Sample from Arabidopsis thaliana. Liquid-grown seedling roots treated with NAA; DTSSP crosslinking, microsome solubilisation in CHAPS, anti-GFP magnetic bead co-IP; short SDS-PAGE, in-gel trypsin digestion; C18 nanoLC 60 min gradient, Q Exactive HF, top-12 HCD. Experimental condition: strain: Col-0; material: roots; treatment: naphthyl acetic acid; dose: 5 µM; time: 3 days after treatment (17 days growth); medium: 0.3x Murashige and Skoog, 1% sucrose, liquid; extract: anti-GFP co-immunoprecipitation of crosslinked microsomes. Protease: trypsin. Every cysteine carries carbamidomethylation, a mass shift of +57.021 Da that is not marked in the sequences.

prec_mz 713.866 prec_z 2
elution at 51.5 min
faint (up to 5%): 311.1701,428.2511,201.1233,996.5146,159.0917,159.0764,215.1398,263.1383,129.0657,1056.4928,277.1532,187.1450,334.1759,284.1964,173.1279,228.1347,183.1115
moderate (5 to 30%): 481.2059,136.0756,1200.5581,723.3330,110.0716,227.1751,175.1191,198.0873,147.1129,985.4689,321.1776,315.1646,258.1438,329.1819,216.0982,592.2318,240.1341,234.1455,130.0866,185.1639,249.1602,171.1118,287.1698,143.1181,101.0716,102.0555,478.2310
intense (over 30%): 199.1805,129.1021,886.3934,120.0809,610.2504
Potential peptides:
  LIGSAVYIECSSK: very high, 99%
Mods: only the fixed ones; Molecular formula: C62H103N15O21S; Calculated mass: 1425.7174 Da; Bonds covered: 11 of 12; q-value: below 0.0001; Source protein: Rac-like GTP-binding protein ARAC4 (ARAC4, Q38919); Organism: Arabidopsis thaliana; Stretches of unproven order: none
Explained peaks: 102.0555 -> imm. E; 129.1021 -> y_1-18; 130.0866 -> y_1-17; 136.0756 -> imm. Y; 143.1181 -> IG-28 internal; 147.1129 -> y_1; 159.0764 -> SA internal; 171.1118 -> IG internal; 198.0873 -> GSA-18 internal; 199.1805 -> a_2; 216.0982 -> GSA internal; 227.1751 -> b_2; 234.1455 -> y_2; 240.1341 -> IGS-18 internal; 249.1602 -> YI-28 internal; 258.1438 -> IGS internal; 263.1383 -> VY internal; 277.1532 -> YI internal; 284.1964 -> b_3; 315.1646 -> GSAV internal; 321.1776 -> y_3; 329.1819 -> IGSA internal; 334.1759 -> AVY internal; 481.2059 -> y_4; 592.2318 -> y_5-18; 610.2504 -> y_5; 723.3330 -> y_6; 886.3934 -> y_7; 985.4689 -> y_8; 1056.4928 -> y_9; 1200.5581 -> y_11